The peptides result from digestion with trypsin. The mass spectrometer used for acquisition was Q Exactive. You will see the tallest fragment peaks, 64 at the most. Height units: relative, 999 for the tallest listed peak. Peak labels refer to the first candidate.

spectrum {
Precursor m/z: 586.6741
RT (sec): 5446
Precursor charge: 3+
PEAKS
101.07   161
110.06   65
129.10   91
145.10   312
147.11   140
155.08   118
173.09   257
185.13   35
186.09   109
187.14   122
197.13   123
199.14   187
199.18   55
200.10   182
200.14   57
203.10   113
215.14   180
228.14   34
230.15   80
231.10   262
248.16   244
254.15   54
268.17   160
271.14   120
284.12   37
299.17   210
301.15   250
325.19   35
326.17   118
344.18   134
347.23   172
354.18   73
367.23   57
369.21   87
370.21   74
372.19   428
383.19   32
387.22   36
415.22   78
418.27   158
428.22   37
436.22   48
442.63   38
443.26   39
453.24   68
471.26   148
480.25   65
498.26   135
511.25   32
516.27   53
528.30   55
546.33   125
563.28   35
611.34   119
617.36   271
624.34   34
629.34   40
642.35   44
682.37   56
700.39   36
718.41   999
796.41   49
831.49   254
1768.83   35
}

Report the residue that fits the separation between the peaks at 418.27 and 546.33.
Delta = 128.06; match: glutamine (Q) (residue mass 128.06).

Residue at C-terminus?
Lysine (K)

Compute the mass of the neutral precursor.
1757.000 Da, which is the difference m/z − 1.00728 multiplied by 3.

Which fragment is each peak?
147.11  y1 +K
248.16  y2 +T
347.23  y3 +V
418.27  y4 +A
546.33  y5 +Q
617.36  y6 +A
718.41  y7 +T
831.49  y8 +I
173.09  b2 +AT
387.22  b4 +IT
516.27  b5 +E
629.34  b6 +L
700.39  b7 +A
129.10  y1-H2O
230.15  y2-H2O
155.08  b2-H2O
268.17  b3-H2O
369.21  b4-H2O
498.26  b5-H2O
611.34  b6-H2O
682.37  b7-H2O
796.41  b8-H2O
145.10  a2
185.13  LA internal
186.09  AN internal
187.14  TI-CO internal
197.13  TI-H2O internal
200.10  AQ internal
200.14  NL-CO internal
203.10  TE-CO internal
215.14  TI internal
228.14  NL internal
231.10  TE internal
271.14  AQA internal
299.17  LAN internal
301.15  TAQ internal
326.17  ITE-H2O internal
344.18  ITE internal
370.21  AQAV internal
372.19  TAQA internal
415.22  TELA internal
428.22  ELAN internal
101.07  imm Q

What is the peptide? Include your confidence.
#1 ATITELANLITAQAVTK	99%

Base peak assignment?
The ion at m/z 718.41 is y7, corresponding to the last 7 residues (TAQAVTK), charge 1+.